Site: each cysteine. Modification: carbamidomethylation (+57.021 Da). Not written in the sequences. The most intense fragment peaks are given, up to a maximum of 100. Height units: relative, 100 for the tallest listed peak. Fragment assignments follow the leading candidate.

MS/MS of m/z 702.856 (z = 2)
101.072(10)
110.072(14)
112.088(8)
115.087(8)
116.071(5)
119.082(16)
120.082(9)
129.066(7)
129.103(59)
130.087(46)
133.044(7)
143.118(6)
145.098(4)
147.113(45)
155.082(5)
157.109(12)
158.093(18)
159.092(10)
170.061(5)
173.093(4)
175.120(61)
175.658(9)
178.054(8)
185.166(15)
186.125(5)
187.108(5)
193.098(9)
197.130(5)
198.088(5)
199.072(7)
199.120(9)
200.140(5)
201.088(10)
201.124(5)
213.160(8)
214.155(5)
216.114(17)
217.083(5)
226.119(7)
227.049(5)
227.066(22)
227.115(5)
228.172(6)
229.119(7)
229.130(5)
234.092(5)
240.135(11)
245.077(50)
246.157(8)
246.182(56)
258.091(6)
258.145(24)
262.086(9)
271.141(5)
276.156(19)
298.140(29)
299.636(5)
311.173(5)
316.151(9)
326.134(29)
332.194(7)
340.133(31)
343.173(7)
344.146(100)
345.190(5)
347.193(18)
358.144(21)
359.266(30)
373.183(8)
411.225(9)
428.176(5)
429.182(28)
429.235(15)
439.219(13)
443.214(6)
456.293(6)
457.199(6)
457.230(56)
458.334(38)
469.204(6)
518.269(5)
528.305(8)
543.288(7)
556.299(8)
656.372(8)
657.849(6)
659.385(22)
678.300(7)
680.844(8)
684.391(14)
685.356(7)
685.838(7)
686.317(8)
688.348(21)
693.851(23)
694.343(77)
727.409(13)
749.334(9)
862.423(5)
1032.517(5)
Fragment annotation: immonium R-NH3 at 112.088, immonium C(cam) at 133.044, y1-H2O at 157.109, y1-NH3 at 158.093, y1 at 175.120, b2-NH3 at 227.115, y2-NH3 at 229.130, y2 at 246.157, y3-NH3 at 343.173, a3 at 345.190, b3 at 373.183, y5 at 518.269, b5 at 543.288, b6 at 656.372, y6 at 678.300, parent-H2O^2 at 693.851, parent-NH3^2 at 694.343, b7 at 727.409, y7 at 749.334, y8 at 862.423, y10 at 1032.517
Sequences that fit:
* RSEGLLACGTNAR (prob. 0.99)
Mods: only the fixed ones; Molecular formula: C55H97N21O20S; Calculated mass: 1403.6939 Da; Intensity explained: 20%; Taxon: Homo sapiens; Measured neutral mass: 1403.697 Da

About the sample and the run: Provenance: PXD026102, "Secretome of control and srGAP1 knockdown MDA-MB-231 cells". The origin of the sample is Homo sapiens. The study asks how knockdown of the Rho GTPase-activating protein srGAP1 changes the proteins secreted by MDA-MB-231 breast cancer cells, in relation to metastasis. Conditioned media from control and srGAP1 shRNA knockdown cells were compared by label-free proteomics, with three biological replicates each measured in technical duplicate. The sample: strain: MDA-MB-231; material: conditioned medium (secretome); health: breast cancer; time: 48 h conditioning. Enzymatic digestion was performed using trypsin. Spectrometer: Q Exactive HF.